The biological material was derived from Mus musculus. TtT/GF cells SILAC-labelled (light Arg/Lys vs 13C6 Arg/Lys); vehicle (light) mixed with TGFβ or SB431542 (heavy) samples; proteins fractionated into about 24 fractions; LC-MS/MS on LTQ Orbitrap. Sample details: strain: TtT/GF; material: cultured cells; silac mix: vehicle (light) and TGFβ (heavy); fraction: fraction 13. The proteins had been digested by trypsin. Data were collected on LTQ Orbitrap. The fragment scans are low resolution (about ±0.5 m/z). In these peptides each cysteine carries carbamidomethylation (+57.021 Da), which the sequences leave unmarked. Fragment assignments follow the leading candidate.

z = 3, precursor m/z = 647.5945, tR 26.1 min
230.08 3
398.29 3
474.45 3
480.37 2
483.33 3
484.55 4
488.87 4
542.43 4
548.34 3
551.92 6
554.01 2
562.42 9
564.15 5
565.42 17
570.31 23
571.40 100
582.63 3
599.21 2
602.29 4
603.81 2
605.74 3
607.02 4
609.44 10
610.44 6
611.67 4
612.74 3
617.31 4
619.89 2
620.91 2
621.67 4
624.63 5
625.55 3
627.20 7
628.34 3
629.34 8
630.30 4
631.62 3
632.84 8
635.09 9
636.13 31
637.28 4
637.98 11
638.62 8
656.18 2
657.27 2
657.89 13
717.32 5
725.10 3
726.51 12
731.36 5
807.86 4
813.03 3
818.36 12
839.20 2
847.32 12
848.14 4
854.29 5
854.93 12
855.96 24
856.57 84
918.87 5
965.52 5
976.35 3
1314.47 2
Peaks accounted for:
  571.40 y5
  731.36 y6
  818.36 y7
  965.52 y8
  483.33 y8 2+
  551.92 y9 2+
  609.44 y10 2+
  1314.47 y11
  657.89 y11 2+
  726.51 y12 2+
  807.86 y13 2+
  856.57 y14 2+
  230.08 b2
  627.20 b5
  976.35 b8
  488.87 b8 2+
  562.42 b9 2+
  847.32 y14-H2O 2+
  565.42 y14-H2O 3+
  628.34 b5 isotope
Putative peptide: NDPYHPDHFSCSNCGK(+6.02), firm, 99%
Modified residues: a heavy SILAC label on K16 | Monoisotopic mass: 1939.7673 Da | Matched intensity: 55% | Bond coverage: 10 of 15 | Protein match: LIM and senescent cell antigen-like-containing domain protein 2 (Lims2, Q91XD2) | Organism: Mus musculus | Measured neutral mass: 1939.762 Da | Order taken from the database: N1-D2, S12-K16